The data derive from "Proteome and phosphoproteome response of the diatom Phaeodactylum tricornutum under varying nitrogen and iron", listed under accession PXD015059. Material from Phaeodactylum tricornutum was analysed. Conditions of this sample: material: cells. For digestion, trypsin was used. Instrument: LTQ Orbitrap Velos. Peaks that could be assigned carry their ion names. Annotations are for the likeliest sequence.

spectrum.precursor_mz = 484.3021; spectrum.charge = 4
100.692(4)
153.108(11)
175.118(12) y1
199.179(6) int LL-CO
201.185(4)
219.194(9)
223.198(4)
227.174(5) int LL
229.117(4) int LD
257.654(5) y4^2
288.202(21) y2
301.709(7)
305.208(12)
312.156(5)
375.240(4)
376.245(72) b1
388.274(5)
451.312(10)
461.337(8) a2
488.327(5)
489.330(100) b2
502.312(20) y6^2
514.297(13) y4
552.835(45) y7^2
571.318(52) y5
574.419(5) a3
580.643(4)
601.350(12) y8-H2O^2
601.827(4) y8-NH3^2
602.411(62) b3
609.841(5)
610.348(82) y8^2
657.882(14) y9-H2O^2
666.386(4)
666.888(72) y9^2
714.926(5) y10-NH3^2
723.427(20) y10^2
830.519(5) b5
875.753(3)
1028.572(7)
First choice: [iTRAQ8plex]-ALLLDTK[iTRAQ8plex]GPEIR (possible) or [iTRAQ8plex]-AILLDTK[iTRAQ8plex]GPEIR (possible)
These differ only by I and L, which have the same mass.
Observed mass: 1933.179 Da